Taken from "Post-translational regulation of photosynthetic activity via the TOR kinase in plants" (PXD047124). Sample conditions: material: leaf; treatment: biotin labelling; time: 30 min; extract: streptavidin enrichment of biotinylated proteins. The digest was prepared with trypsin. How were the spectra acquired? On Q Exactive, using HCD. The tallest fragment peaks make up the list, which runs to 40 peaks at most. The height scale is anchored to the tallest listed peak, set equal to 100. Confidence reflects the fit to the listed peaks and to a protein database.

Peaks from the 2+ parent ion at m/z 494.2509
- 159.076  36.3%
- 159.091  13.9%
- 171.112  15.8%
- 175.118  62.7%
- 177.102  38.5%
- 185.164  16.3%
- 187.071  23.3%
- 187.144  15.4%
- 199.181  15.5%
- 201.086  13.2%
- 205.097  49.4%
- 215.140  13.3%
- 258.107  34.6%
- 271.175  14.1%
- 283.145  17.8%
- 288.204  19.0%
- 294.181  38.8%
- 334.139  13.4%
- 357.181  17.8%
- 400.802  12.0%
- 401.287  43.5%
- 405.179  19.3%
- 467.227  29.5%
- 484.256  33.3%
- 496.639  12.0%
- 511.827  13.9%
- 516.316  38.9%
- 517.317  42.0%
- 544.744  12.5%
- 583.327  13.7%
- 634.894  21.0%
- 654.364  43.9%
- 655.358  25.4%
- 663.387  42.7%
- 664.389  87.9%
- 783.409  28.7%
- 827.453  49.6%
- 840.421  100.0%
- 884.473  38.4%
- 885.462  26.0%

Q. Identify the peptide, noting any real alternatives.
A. FGEAVW[+3.9949]FK
How sure: fairly confident
Could also be: none

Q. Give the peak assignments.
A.
m/z 840.421: y7
m/z 205.097: b2
m/z 654.364: y5
m/z 294.181: y2
m/z 177.102: a2
m/z 258.107: int GEA
m/z 484.256: y3
m/z 467.227: y3-17
m/z 783.409: y6
m/z 405.179: b4
m/z 159.091: imm. W
m/z 583.327: y4
m/z 334.139: b3